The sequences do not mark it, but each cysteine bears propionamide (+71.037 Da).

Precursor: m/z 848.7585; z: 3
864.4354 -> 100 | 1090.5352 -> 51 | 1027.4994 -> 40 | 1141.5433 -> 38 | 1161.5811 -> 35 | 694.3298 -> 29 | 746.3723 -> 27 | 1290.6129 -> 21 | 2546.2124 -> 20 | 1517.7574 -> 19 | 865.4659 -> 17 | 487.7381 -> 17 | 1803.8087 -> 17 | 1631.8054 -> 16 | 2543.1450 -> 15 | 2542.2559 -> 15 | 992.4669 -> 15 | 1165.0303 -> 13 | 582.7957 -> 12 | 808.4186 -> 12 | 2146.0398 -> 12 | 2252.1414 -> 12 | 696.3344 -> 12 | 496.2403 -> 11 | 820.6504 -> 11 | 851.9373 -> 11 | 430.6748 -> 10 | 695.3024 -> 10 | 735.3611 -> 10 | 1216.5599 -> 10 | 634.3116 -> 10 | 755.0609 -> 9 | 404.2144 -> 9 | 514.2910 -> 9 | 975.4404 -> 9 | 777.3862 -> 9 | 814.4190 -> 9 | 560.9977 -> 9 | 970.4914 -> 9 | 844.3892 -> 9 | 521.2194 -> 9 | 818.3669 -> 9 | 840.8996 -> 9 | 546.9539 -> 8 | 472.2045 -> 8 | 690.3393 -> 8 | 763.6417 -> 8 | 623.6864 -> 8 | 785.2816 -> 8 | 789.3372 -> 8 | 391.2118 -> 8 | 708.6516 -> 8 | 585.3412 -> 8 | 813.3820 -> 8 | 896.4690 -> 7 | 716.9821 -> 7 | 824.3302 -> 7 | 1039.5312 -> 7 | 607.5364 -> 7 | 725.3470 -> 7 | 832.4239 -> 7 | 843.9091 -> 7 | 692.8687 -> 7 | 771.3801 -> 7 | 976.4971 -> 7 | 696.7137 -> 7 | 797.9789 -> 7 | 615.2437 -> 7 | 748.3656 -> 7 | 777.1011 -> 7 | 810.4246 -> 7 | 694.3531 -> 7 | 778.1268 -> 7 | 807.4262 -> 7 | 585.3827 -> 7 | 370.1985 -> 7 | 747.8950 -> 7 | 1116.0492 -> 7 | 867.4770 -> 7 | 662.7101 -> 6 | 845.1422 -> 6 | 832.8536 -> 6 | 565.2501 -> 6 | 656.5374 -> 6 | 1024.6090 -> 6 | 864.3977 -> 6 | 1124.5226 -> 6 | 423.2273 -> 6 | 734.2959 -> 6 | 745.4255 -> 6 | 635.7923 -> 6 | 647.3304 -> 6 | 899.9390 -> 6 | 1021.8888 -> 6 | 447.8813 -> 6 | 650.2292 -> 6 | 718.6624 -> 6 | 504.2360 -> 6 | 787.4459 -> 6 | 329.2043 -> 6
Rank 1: FQEDLISSAVAELNYGLCLMTR - fairly high, 90%
Modified residues: only the fixed ones
Formula: C111H178N28O36S2
Monoisotopic mass: 2543.2400 Da
Explained intensity: 35%
Backbone bonds with an ion: 10 of 21
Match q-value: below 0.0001
Source protein: Transcriptional regulator QRICH1 (QRICH1, Q2TAL8)
Position in protein: 512-533
Species: Homo sapiens
Residues whose order the peaks leave open: F1-I6, S7-A9, C18-R22
Ion assignments: 694.3298 [y5], 807.4262 [y6], 404.2144 [y6^2+], 864.4354 [y7], 1027.4994 [y8], 1141.5433 [y9], 777.3862 [y13^2+], 899.9390 [y16^2+], 746.3723 [b6], 1090.5352 [b10], 1161.5811 [b11], 1290.6129 [b12], 1517.7574 [b14], 1124.5226 [y9-NH3]

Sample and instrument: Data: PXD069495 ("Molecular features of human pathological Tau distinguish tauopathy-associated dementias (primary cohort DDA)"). Organism(s): Homo sapiens. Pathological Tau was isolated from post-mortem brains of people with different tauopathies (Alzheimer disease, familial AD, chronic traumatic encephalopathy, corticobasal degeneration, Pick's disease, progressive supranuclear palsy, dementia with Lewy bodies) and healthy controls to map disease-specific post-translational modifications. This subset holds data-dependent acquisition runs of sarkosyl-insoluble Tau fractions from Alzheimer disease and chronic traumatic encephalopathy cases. Sample conditions: material: cerebral cortex; clinical group: chronic traumatic encephalopathy; extract: sarkosyl-insoluble fraction. Digestion enzyme: trypsin. Spectra were acquired on timsTOF Pro.